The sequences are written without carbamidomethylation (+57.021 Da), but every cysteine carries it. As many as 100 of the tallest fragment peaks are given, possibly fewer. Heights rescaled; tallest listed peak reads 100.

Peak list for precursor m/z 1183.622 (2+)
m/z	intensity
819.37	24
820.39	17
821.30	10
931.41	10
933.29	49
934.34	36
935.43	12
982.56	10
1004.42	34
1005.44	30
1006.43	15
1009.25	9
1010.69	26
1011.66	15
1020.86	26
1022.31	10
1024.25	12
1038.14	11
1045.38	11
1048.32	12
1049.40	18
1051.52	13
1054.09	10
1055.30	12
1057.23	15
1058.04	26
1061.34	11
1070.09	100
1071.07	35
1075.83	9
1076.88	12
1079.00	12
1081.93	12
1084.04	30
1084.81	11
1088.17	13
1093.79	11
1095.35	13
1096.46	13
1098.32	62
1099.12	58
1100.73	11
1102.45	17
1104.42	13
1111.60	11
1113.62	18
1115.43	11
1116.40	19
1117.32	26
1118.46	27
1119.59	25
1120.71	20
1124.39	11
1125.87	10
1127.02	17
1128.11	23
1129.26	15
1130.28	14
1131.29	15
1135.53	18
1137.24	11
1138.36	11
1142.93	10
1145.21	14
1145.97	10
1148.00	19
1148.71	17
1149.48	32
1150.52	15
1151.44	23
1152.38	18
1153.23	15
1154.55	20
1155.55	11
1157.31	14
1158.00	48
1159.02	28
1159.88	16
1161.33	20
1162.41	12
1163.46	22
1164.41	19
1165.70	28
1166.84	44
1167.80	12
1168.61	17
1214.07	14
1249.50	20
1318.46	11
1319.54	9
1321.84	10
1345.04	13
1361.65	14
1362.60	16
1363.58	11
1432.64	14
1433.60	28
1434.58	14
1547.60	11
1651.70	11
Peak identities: 819.37 [y7], 1005.44 [y9], 1118.46 [y10], 1433.60 [y13], 1651.70 [y15], 1070.09 [y19(2+)], 933.29 [b9], 1048.32 [b10], 1361.65 [b13], 1432.64 [b14], 1547.60 [b15], 1006.43 [y9 M+1], 1434.58 [y13 M+1]
Leading candidate: GAVPYVQAFDSLLAN[+0.9840]PVAEYLK
How sure: less likely, 30%
Other possibilities: other (more likely than not, 70%)
Neutral mass: 2365.229 Da

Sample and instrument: Proteins were digested with trypsin. Precursor fragmentation: CID. Fragments were measured at unit resolution, so match them within 0.5 m/z.